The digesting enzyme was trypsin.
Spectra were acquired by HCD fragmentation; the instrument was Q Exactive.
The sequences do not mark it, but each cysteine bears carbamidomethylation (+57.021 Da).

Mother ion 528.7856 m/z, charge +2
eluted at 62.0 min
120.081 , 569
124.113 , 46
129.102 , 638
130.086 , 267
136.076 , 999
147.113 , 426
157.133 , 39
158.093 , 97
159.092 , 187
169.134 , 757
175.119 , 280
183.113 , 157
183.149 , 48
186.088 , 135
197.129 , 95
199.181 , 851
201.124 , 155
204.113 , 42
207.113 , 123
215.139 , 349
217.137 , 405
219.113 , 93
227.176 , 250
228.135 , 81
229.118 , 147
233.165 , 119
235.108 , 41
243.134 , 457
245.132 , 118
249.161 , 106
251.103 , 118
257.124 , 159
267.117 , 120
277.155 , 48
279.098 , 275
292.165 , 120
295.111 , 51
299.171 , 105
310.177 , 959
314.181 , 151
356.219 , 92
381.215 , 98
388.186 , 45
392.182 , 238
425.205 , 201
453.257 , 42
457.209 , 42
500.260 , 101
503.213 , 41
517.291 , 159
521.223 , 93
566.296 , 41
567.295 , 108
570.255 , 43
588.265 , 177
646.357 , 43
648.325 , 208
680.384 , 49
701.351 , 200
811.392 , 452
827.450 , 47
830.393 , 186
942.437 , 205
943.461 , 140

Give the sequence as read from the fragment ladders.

Since the precursor at m/z 528.7856 has charge 2+, its neutral mass is 1055.557 Da.

The y ions, taken from the C-terminus, build up from water plus a proton (19.018):
y1 147.113: +128.095 = K
y2 310.177: +163.064 = Y
y3 425.205: +115.028 = D
y4 588.265: +163.060 = Y
y5 701.351: +113.086 = L/I
y6 830.393: +129.042 = E
From the last y ion up to MH+: 226.17 = a gap consistent with L/I + L/I

b ions read from the N-terminal end; the starting point is a proton (1.007):
b2 227.176: +226.169 = a gap consistent with L/I + L/I
b3 356.219: +129.043 = E

That gives <226.169>ELYDYK; these steps do not settle the rest. L is written for L/I.

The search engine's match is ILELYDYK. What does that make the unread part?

226.169 = IL (calculated 226.168)
The whole peptide comes to 1055.554 Da, against 1055.557 measured.

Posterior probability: 0.99
Peak labels:
y1-H2O 129.102
y1-NH3 130.086
imm(Y) 136.076
y1 147.113
a2 199.181
b2 227.176
y2-H2O 292.165
y2 310.177
b3 356.219
int. LYD 392.182
y3 425.205
int. ELYD 521.223
y4-H2O 570.255
y4 588.265
y5 701.351
y6 830.393